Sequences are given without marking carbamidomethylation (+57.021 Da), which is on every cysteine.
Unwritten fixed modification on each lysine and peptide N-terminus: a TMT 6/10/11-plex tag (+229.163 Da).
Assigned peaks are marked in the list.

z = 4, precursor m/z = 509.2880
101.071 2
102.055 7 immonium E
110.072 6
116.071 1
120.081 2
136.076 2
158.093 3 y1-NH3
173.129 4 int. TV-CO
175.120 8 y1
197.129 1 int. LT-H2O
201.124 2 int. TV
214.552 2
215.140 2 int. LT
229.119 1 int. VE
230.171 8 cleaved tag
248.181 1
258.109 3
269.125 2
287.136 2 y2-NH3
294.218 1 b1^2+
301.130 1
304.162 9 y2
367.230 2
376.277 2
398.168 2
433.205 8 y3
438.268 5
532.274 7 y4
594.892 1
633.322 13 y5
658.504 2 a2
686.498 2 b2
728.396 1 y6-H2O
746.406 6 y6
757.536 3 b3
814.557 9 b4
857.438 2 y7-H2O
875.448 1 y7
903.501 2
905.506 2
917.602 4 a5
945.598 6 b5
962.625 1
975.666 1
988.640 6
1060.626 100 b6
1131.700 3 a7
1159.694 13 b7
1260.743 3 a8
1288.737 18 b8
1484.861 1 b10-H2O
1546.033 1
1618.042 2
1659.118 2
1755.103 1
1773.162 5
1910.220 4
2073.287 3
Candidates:
* KVAGMDVELTVEER - confident
Elemental formula: C82[13C]8H154N20[15N]2O28S; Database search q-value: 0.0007; Order taken from the database: none

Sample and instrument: The sample analysed here came from Homo sapiens. Conditions of this sample: strain: iPSC line with NKX2-1 GFP and SFTPC tdTomato reporters; material: iPSC-derived alveolar epithelial type 2 cells; genotype: doxycycline-inducible KRAS G12D in AAVS1; extract: whole proteome; tmt mix: doxycycline vs vehicle. The digesting enzyme was trypsin. Note that the instrument was Q Exactive HF-X. The software merged each recognised isotope cluster into one peak at charge 1.